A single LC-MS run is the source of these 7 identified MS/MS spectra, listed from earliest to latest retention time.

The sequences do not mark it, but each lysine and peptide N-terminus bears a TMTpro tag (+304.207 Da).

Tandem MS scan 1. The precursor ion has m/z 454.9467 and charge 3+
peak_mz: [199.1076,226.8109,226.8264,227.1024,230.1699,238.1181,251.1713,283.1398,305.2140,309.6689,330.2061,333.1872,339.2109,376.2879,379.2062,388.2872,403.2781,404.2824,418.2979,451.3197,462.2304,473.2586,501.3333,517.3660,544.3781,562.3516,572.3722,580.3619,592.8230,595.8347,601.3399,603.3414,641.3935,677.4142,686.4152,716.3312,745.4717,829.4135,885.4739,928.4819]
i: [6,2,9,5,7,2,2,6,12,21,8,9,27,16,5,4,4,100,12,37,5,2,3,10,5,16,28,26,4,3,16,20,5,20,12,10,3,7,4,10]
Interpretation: VPANPEK [very strong]
Interpreted peaks: 451.3197 is y1; 580.3619 is y2; 677.4142 is y3; 339.2109 is y3^2; 404.2824 is b1; 501.3333 is b2; 572.3722 is b3; 686.4152 is b4; 562.3516 is y2-H2O; 330.2061 is y3-H2O^2; 376.2879 is a1; 544.3781 is a3; 199.1076 is int PE-CO; 227.1024 is int PE; 283.1398 is int PAN; 305.2140 is tag ion

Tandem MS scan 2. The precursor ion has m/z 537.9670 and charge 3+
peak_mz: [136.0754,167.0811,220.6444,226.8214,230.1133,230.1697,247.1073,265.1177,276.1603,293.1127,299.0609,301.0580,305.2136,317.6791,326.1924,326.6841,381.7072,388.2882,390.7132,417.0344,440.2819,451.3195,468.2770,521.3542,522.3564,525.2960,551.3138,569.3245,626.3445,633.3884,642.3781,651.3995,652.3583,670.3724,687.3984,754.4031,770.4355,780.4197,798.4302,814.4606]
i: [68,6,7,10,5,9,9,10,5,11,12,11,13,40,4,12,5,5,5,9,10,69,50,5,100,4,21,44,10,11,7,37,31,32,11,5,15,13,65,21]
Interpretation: YTTQYEAK [very strong]
Interpreted peaks: 451.3195 is y1; 522.3564 is y2; 651.3995 is y3; 814.4606 is y4; 468.2770 is b1; 569.3245 is b2; 670.3724 is b3; 798.4302 is b4; 633.3884 is y3-H2O; 551.3138 is b2-H2O; 652.3583 is b3-H2O; 780.4197 is b4-H2O; 440.2819 is a1; 642.3781 is a3; 770.4355 is a4; 230.1133 is int TQ; 265.1177 is int YE-CO; 293.1127 is int YE; 136.0754 is Imm-Y; 305.2136 is tag ion

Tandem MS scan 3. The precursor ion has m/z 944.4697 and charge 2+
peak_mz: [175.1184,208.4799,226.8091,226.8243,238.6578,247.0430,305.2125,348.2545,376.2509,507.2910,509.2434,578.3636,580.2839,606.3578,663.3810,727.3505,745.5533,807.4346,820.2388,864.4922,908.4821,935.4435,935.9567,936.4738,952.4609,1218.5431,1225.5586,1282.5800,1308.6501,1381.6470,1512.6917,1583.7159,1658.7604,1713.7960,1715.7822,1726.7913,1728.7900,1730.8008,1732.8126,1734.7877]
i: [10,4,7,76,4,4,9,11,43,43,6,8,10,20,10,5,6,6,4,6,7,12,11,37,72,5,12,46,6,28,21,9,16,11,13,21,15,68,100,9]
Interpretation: AMVGGSEPQFAGYNR [very strong]
Interpreted peaks: 175.1184 is y1; 509.2434 is y4; 580.2839 is y5; 727.3505 is y6; 952.4609 is y8; 1225.5586 is y11; 1282.5800 is y12; 1381.6470 is y13; 1512.6917 is y14; 376.2509 is b1; 507.2910 is b2; 606.3578 is b3; 663.3810 is b4; 807.4346 is b6; 936.4738 is b7; 1308.6501 is b10; 935.4435 is y8-NH3; 348.2545 is a1; 578.3636 is a3; 908.4821 is a7; 935.9567 is precursor-NH3^2; 305.2125 is tag ion

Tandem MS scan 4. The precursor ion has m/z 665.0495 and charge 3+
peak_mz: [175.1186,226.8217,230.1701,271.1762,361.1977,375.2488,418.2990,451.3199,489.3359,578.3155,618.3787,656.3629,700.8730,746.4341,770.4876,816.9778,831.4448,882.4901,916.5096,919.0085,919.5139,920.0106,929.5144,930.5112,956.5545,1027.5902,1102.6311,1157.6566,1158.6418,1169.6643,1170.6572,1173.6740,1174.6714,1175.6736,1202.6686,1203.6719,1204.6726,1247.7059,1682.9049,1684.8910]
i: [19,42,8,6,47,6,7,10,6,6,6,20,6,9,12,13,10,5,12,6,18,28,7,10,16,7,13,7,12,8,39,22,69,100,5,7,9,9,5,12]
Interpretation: LAEQPIEKDWR [very strong]
Interpreted peaks: 175.1186 is y1; 361.1977 is y2; 1247.7059 is y7; 418.2990 is b1; 489.3359 is b2; 618.3787 is b3; 746.4341 is b4; 816.9778 is b9^2

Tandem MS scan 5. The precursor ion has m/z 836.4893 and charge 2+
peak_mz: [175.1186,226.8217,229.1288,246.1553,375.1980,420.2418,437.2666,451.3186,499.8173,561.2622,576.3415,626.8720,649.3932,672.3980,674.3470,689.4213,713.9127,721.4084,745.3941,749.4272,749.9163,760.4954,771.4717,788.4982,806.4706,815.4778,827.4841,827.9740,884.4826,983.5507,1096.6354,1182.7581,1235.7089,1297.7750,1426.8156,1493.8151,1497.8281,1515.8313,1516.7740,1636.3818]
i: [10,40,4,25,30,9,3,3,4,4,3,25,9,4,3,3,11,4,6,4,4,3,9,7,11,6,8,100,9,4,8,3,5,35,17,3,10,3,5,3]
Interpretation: DRLVPIIADEAR [very strong]
Interpreted peaks: 175.1186 is y1; 246.1553 is y2; 375.1980 is y3; 561.2622 is y5; 674.3470 is y6; 884.4826 is y8; 983.5507 is y9; 1096.6354 is y10; 626.8720 is y11^2; 420.2418 is b1; 576.3415 is b2; 689.4213 is b3; 788.4982 is b4; 499.8173 is b6^2; 1182.7581 is b8; 1297.7750 is b9; 649.3932 is b9^2; 1426.8156 is b10; 713.9127 is b10^2; 749.4272 is b11^2; 229.1288 is y2-NH3; 1235.7089 is y11-NH3; 672.3980 is b3-NH3; 771.4717 is b4-NH3; 760.4954 is a4; 827.4841 is precursor-H2O^2; 827.9740 is precursor-NH3^2

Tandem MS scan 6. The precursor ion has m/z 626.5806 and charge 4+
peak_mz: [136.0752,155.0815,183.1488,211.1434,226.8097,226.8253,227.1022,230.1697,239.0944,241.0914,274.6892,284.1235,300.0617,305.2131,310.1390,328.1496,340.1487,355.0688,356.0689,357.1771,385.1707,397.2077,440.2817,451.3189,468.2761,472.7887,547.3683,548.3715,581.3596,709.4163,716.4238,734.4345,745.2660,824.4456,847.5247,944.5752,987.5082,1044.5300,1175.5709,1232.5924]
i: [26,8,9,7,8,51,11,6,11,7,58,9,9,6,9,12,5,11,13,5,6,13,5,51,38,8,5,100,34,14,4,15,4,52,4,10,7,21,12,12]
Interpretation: YLQDYGMGPETPLGEPK [very strong]
Interpreted peaks: 451.3189 is y1; 548.3715 is y2; 274.6892 is y2^2; 734.4345 is y4; 847.5247 is y5; 944.5752 is y6; 472.7887 is y6^2; 468.2761 is b1; 581.3596 is b2; 709.4163 is b3; 824.4456 is b4; 987.5082 is b5; 1044.5300 is b6; 1175.5709 is b7; 1232.5924 is b8; 716.4238 is y4-H2O; 440.2817 is a1; 155.0815 is int GP; 183.1488 is int PL-CO; 211.1434 is int PL; 227.1022 is int PE; 284.1235 is int GPE; 310.1390 is int PET-H2O; 328.1496 is int PET; 357.1771 is int LQD; 385.1707 is int GPET; 397.2077 is int PLGE; 136.0752 is Imm-Y; 305.2131 is tag ion

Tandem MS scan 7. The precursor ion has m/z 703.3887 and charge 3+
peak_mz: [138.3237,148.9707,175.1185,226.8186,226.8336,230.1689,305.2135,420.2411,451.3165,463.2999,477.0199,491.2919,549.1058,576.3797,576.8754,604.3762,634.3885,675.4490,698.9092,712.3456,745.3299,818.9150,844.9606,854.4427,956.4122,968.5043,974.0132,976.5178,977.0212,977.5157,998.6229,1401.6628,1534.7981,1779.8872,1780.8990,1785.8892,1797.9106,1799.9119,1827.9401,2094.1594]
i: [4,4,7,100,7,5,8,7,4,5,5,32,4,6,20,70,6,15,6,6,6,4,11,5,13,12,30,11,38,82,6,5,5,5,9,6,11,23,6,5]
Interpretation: DYEEDFKTALLR [strong]
Interpreted peaks: 175.1185 is y1; 576.8754 is y7^2; 634.3885 is y8^2; 698.9092 is y9^2; 844.9606 is y11^2; 420.2411 is b1; 712.3456 is b3; 956.4122 is b5; 818.9150 is b8^2; 854.4427 is b9^2; 305.2135 is tag ion

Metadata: Enzyme used for proteolysis: trypsin. Instrument = Orbitrap Fusion Lumos.